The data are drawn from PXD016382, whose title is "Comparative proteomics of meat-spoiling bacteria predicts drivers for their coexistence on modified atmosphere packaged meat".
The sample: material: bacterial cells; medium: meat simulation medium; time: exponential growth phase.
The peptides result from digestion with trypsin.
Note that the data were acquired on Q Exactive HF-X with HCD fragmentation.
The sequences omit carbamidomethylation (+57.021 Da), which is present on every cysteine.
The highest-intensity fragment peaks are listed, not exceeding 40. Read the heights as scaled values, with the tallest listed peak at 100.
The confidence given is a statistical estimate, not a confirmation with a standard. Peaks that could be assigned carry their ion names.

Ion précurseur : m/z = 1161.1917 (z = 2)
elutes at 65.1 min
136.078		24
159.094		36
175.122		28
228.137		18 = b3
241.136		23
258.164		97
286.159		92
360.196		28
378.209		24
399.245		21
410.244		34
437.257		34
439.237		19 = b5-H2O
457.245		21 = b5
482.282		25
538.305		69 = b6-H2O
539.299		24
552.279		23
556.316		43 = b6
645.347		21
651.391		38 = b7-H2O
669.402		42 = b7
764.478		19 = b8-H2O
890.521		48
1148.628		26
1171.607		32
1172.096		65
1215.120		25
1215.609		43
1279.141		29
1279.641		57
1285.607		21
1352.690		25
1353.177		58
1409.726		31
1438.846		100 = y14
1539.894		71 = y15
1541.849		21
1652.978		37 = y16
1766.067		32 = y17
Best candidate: GGLQTVIITPSQELAVQVAAVVK
Confidence: 90%
Next best: none
Modified residues: none | Error: +13.9 ppm | Bonds covered: 6 of 22 | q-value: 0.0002 | From protein: DEAD/DEAH box helicase (RAK27_08325, A0AAW9K1C6) | Observed mass: 2320.369 Da | Residues the ladder does not order: G1-L3, Q4-T5, P10-K23